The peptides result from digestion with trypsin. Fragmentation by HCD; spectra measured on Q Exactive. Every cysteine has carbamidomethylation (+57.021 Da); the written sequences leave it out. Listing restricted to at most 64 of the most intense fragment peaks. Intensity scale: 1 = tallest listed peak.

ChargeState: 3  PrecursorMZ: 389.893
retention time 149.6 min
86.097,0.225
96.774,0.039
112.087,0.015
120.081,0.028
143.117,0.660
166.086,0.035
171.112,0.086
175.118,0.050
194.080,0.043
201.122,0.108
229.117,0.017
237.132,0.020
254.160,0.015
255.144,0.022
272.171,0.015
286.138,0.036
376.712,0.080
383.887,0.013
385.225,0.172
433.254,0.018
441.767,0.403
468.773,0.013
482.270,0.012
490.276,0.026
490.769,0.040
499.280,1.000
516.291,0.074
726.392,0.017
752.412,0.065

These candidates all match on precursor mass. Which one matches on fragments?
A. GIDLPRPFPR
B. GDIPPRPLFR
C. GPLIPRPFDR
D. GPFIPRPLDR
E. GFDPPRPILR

A, GIDLPRPFPR. b and y ion matches: 8 for A, 3 for B, 1 for C, 1 for D and 1 for E.

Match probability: 99%
Assigned peaks: 499.280 (y8^2), 143.117 (a2), 441.767 (y7^2), 86.097 (immonium L/I), 385.225 (y6^2), 201.122 (int ID-CO), 171.112 (b2), 376.712 (y6-NH3^2), 516.291 (y4), 752.412 (y6-NH3), 175.118 (y1), 490.769 (y8-NH3^2), 286.138 (b3), 120.081 (immonium F), 490.276 (y8-H2O^2), 255.144 (y2-NH3), 433.254 (y7-NH3^2), 229.117 (int ID), 112.087 (immonium R-NH3), 254.160 (y2-H2O), 272.171 (y2), 383.887 (precursor-H2O^3), 482.270 (int DLPR)